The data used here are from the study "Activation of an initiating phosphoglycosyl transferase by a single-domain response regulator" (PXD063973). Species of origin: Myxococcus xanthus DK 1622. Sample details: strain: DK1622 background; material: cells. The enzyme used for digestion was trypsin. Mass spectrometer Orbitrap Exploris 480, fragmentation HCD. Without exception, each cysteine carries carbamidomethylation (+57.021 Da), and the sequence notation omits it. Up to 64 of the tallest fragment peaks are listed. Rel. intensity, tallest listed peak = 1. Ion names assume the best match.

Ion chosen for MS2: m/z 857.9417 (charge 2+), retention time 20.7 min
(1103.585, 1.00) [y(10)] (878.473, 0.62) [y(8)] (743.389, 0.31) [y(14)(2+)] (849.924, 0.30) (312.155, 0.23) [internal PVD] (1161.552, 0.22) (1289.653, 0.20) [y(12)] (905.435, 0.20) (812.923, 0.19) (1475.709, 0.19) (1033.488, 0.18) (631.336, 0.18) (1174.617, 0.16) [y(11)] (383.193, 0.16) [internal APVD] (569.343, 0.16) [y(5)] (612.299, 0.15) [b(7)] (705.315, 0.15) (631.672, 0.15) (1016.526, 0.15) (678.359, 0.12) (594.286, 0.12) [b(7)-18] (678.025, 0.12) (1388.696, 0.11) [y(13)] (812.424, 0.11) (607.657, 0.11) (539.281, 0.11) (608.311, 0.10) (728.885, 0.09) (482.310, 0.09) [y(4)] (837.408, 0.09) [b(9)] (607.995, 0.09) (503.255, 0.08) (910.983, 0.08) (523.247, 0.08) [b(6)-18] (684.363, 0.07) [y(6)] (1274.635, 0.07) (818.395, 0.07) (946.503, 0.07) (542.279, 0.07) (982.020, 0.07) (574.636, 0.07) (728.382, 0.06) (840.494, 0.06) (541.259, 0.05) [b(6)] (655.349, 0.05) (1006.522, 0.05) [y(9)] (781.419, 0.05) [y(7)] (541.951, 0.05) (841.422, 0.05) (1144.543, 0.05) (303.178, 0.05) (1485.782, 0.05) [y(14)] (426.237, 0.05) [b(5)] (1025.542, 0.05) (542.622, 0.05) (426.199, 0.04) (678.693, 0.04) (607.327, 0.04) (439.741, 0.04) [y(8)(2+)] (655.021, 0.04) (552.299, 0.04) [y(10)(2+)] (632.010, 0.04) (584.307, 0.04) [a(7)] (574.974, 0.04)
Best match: TGAPVDAPQPPDSPPIR
P(correct): 0.99
Not ruled out: none
Molecular formula: C75H119N21O25 | Error: +0.1 ppm | Cleavages seen: 11 of 16 | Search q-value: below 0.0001 | Protein: DNA-binding response regulator, LuxR family (MXAN_4072, Q1D523) | Protein's organism: Myxococcus xanthus | Stretches of unproven order: T1-A3, P14-R17
Likely also present: QISNLQQSISDAEQR, 2+, precursor 858.93. Ions: y(2) 303.178, y(4) 503.255, y(6) 705.315, b(7) 812.424, y(7) 818.395, y(8) 905.435, y(9) 1033.488, y(10) 1161.552, y(11) 1274.635, y(13) 1475.709